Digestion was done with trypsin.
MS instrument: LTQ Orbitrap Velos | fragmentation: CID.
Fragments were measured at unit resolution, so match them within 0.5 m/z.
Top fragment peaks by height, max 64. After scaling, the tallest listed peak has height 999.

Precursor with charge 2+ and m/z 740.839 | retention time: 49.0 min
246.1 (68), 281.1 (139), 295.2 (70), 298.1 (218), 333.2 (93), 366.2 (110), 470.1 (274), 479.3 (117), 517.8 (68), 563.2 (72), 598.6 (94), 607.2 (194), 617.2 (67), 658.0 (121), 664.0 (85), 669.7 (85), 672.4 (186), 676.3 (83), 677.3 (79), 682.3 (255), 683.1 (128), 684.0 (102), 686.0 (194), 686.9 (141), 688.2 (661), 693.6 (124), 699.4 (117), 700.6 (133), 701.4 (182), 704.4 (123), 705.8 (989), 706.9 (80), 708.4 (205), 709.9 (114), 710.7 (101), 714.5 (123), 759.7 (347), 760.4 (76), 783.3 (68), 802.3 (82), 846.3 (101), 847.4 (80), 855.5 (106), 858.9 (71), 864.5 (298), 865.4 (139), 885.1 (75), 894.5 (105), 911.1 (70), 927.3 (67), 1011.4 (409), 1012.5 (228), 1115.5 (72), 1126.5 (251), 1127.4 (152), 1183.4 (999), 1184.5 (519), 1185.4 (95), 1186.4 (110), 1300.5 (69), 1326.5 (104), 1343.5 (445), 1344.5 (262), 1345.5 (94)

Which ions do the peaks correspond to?
295.2 y2
298.1 b2
366.2 y3
470.1 b4
479.3 y4
607.2 y5
617.2 b5
672.4 y11²⁺
846.3 y7-H2O or a7
864.5 y7
865.4 y7 13C
1011.4 y8
1012.5 y8 13C
1115.5 b9
1126.5 y9
1127.4 y9 13C
1183.4 y10
1184.5 y10 13C
1186.4 b10
1300.5 b11
1326.5 y11-NH3
1343.5 y11
1344.5 y11 13C

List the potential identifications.
HC[Carbamidomethyl]GDFEQQLANR[Label:13C(6)]
Confidence: 99%
Also possible: n/a

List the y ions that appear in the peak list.
y2, y3, y4, y5, y7, y8, y9, y10 and y11.

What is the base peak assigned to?
m/z 1183.4 is identified as y10, representing the last 10 residues (GDFEQQLANR), charge 1+.

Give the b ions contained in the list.
b2, b4, b5, b9, b10 and b11.

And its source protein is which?
Conserved oligomeric Golgi complex subunit 7 (COG7, P83436), residues 481 to 492.